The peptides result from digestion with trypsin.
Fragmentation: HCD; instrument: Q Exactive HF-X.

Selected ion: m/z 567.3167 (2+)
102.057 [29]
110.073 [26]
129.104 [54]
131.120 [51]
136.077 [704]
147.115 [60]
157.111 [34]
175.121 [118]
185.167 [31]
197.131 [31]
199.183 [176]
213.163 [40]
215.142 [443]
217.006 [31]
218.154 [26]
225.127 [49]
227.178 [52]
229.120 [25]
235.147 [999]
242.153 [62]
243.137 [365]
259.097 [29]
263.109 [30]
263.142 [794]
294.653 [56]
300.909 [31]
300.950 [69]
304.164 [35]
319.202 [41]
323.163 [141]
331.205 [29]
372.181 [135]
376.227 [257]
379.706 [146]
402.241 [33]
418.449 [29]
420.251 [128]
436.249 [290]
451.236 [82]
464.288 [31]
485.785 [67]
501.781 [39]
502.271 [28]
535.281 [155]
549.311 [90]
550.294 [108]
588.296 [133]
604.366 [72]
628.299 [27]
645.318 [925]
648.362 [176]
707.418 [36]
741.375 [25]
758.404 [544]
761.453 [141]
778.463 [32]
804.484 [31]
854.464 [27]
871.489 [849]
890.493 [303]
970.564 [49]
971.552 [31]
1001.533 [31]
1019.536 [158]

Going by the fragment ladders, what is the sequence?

The precursor, m/z 567.3167 with charge state 2+, has neutral mass 1132.619 Da.

For the y series, read from the C-terminus and start from water plus a proton (19.018):
y1 175.121: +156.103 = R
y2 304.164: +129.043 = E
y3 451.236: +147.072 = F
y4 588.296: +137.060 = H
y5 645.318: +57.022 = G
y6 758.404: +113.086 = L/I
y7 871.489: +113.085 = L/I
y8 970.564: +99.075 = V
MH+ exceeds the last y ion by 163.06, corresponding to Y

Stepping through the b ions from the N-terminus, beginning from a proton (1.007):
b2 263.142: +262.135 = a gap that may be V + Y (this step gives no order)
b3 376.227: +113.085 = L/I

The peptide YVLIGHFER is the match, with a theoretical mass of 1132.603 Da. The mass differences alone cannot distinguish L from I.

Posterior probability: 0.99
Identified fragments: 102.057 [immonium E]; 110.073 [immonium H]; 136.077 [immonium Y]; 157.111 [y1-H2O]; 175.121 [y1]; 185.167 [int(VL-CO)]; 199.183 [int(LI-CO)]; 213.163 [int(VL)]; 227.178 [int(LI)]; 235.147 [a2]; 263.142 [b2]; 294.653 [y4++]; 304.164 [y2]; 323.163 [y5++]; 376.227 [b3]; 379.706 [y6++]; 436.249 [y7++]; 451.236 [y3]; 485.785 [y8++]; 588.296 [y4]; 645.318 [y5]; 741.375 [y6-NH3]; 758.404 [y6]; 854.464 [y7-NH3]; 871.489 [y7]; 970.564 [y8]
Likely co-fragmented peptide: IEELLDTTAK [z=2] - 147.115 [y1]; 218.154 [y2]; 243.137 [b2]; 319.202 [y3]; 372.181 [b3]; 420.251 [y4]; 535.281 [y5]; 648.362 [y6]; 761.453 [y7]; 890.493 [y8]; 1019.536 [y9]